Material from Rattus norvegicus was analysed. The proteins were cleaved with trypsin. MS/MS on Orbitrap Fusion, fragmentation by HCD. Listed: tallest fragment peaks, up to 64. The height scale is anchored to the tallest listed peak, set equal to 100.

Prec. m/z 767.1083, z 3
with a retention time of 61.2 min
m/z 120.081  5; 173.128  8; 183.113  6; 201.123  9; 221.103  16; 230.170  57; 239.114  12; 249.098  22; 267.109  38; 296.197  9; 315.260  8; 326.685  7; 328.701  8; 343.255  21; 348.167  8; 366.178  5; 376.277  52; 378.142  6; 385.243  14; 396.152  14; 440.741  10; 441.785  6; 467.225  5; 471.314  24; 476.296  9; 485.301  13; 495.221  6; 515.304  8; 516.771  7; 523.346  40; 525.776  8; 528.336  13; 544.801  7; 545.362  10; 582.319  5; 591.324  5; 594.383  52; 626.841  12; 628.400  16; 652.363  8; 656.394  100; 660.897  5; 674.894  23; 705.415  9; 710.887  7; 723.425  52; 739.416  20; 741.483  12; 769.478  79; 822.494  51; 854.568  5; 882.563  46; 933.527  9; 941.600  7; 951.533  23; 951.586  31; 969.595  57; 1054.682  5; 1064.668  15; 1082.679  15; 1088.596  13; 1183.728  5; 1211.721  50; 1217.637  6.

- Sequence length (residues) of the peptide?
  16 amino acid residues.

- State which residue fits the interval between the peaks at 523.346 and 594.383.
  Measured gap 71.037 versus residue mass 71.037: a match to alanine (A).

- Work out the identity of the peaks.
  376.277	y1 +K(+229.16)
523.346	y2 +F
594.383	y3 +A
723.425	y4 +E
822.494	y5 +V
951.533	y6 +E
1088.596	y7 +H
544.801	y7++
1217.637	y8 +E
343.255	b1 +(+229.16)-L
471.314	b2 +Q
528.336	b3 +G
656.394	b4 +Q
769.478	b5 +L
882.563	b6 +L
969.595	b7 +S
1082.679	b8 +I
1211.721	b9 +E
674.894	b10++ +H
739.416	b11++ +E
705.415	y4-H2O
933.527	y6-H2O
951.586	b7-H2O
1064.668	b8-H2O
315.260	a1
628.400	a4
741.483	a5
854.568	a6
941.600	a7
1054.682	a8
1183.728	a9
173.128	int. LS-CO
183.113	int. LS-H2O
201.123	int. LS
239.114	int. EH-CO
249.098	int. EH-H2O
267.109	int. EH
348.167	int. HEV-H2O
366.178	int. HEV
378.142	int. EHE-H2O
396.152	int. EHE
467.225	int. SIEH
495.221	int. EHEV
120.081	Imm-F
230.170	whole tag

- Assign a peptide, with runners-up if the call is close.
  (+229.16)-LQGQLLSIEHEVEAFK(+229.16), 0.99

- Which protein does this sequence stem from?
  Dynamin-3 (Dnm3, Q08877), residues 300 to 315.

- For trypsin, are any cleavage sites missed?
  It has none.